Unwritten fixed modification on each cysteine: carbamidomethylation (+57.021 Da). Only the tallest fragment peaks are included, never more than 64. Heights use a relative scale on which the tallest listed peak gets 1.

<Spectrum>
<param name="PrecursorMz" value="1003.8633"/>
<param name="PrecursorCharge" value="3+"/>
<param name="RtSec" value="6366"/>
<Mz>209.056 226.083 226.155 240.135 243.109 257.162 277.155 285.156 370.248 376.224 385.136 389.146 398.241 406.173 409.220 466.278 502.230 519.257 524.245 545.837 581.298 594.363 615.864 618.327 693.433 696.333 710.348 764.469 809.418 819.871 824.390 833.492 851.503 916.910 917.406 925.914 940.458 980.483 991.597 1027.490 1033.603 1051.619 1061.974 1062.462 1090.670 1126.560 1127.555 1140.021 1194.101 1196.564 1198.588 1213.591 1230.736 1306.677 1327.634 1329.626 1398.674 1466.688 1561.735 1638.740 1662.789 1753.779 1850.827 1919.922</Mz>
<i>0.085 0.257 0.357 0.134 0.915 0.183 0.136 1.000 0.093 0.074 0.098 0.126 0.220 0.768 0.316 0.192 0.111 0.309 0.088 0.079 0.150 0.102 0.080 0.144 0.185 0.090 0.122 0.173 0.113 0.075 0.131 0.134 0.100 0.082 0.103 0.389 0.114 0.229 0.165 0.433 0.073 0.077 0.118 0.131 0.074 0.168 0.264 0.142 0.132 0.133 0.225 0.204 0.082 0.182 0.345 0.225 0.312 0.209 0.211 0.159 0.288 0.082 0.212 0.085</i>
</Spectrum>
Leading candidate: GNLIPKPASLVASVTYANSVSMLDDKYR
ID confidence: very strong
Formula: C133H217N35O42S
Theoretical neutral mass: 3008.5641 Da
Share of listed intensity explained: 39%
Measured neutral mass: 3008.568 Da
Fragment matches:
a3 257.16
b3 285.16
a4 370.25
b4 398.24
y3 466.28
b11^2 545.84
internal-PKPASL 594.36
b13-H2O^2 615.86
y5 696.33
y6 809.42
y7 940.46
b10 991.60
y8 1027.49
b11 1090.67
y9 1126.56
y22^2 1194.10
y10-NH3 1196.56
y10 1213.59
y24^2 1306.68
y11 1327.63
y12 1398.67
y13 1561.74
y14 1662.79
y17 1919.92

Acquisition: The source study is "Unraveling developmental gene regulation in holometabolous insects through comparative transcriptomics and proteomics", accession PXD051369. Biological source: Bombyx mori. The sample: material: whole animal; time: egg, freshly laid (white); stage: egg. Digestion: trypsin. Instrument: Orbitrap Exploris 480, HCD.